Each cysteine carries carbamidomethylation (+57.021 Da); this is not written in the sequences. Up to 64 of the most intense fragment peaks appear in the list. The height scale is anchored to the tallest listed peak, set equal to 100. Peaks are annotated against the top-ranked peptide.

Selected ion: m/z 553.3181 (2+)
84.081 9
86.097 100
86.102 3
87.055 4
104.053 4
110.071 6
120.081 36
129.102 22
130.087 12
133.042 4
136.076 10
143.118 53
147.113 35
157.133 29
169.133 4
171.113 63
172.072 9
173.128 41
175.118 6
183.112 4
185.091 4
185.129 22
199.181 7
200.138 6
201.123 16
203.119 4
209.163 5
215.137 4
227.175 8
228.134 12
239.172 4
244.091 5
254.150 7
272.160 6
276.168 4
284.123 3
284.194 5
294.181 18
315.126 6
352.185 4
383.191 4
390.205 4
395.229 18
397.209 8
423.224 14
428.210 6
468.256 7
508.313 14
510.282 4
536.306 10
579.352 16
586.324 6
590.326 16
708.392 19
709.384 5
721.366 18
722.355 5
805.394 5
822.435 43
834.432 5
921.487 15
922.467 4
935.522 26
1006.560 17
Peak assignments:
mz,ion
147.113,y1 +K
294.181,y2 +F
395.229,y3 +T
508.313,y4 +L
579.352,y5 +A
708.392,y6 +E
822.435,y7 +N
935.522,y8 +L
1006.560,y9 +A
171.113,b2 +VA
284.194,b3 +L
129.102,y1-18
130.087,y1-17
143.118,a2
200.138,internal-LN-28
215.137,internal-LT
228.134,internal-LN
244.091,internal-NE
84.081,imm. K-17
86.097,imm. L/I
87.055,imm. N
120.081,imm. F
Plausible peptides:
#1 VALNEALTFK: secure
Modifications: none
Chemical formula: C51H84N12O15
Monoisotopic mass: 1104.6179 Da
Explained intensity: 60%
Backbone bonds with an ion: 9 of 9
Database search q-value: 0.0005
Protein's organism: Psylliodes chrysocephalus
Neutral mass: 1104.622 Da
Order not fixed by the main ion series: none
Probably co-isolated: ALSLMSLSQR (2+, m/z 553.30): y1 175.118, b2 185.129, b3 272.160, y5 590.326, y6 721.366, y8 921.487

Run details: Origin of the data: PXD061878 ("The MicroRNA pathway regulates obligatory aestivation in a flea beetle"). The sample was taken from Psylliodes chrysocephalus. The sample: material: whole body, adult females (pool of 4). Enzyme used for proteolysis: trypsin. How were the spectra acquired? On Q Exactive, using HCD.